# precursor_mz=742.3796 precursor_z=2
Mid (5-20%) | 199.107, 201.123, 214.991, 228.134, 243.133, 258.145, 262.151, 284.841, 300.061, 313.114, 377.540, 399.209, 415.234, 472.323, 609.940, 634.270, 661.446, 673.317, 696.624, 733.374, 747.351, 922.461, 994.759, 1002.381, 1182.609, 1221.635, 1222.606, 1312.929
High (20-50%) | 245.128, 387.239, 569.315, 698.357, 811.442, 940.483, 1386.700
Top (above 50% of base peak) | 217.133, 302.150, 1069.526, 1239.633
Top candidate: PFGIEEIEGIHSR [firm, 99%]
PTMs: none | Elemental formula: C66H102N18O21 | Calculated monoisotopic mass: 1482.7467 Da | Matched intensity: 81% | Bonds covered: 10 of 12 | Organism: Chlorobaculum tepidum
Annotation: 217.133 a2; 243.133 int. IE; 245.128 b2; 262.151 y2; 302.150 b3; 387.239 a4; 399.209 y3; 415.234 b4; 569.315 y5; 673.317 b6; 698.357 y6; 733.374 parent-H2O++; 811.442 y7; 940.483 y8; 1069.526 y9; 1182.609 y10; 1222.606 b11; 1239.633 y11; 1386.700 y12

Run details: The biological source of the sample is Chlorobaculum tepidum TLS. The sample: material: whole cell lysate; time: 40 hours post incubation. Digest: trypsin. Fragmentation = HCD.